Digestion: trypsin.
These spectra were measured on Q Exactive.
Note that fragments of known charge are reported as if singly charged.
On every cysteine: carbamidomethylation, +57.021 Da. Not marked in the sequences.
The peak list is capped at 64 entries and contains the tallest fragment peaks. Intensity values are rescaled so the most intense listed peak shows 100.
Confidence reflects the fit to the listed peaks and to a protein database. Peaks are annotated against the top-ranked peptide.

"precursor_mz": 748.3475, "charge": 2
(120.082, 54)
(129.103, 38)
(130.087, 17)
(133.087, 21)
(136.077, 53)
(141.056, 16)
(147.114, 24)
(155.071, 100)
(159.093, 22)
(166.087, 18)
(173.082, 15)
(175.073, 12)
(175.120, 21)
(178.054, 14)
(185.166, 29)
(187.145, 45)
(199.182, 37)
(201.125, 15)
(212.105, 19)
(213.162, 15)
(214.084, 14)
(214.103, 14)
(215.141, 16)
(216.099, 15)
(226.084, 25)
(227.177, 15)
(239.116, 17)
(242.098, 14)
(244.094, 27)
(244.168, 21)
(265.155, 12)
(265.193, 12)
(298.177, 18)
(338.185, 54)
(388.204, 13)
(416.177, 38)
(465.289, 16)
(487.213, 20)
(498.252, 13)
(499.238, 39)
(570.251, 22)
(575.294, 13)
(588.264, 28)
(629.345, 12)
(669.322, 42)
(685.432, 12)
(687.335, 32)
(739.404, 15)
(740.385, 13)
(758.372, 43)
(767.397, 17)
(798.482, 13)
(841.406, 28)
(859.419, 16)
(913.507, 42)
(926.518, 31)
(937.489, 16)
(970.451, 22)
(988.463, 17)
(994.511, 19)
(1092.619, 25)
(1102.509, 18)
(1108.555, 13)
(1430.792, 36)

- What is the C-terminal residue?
  The residue is phenylalanine (F).

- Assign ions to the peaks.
  y1 +F = 166.087; y2 +V = 265.155; b3 +MFH = 416.177; b4 +A = 487.213; b5 +T = 588.264; b6 +V = 687.335; b7 +A = 758.372; b8 +T = 859.419; b9 +E = 988.463; b10 +N = 1102.509; b5-H2O = 570.251; b6-H2O = 669.322; b8-H2O = 841.406; b9-H2O = 970.451; imm F = 120.082

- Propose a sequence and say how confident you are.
  MFHATVATENEVF
Probability: 99%

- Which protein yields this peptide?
  Gamma-interferon-inducible protein 16 (IFI16, Q16666), residues 599 to 611.

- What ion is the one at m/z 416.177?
  m/z 416.177 represents b3, namely the first 3 residues (MFH), charge 1+.

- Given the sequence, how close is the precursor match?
  Error -0.6 ppm vs. calculated m/z 748.3479.

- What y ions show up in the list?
  y1 and y2.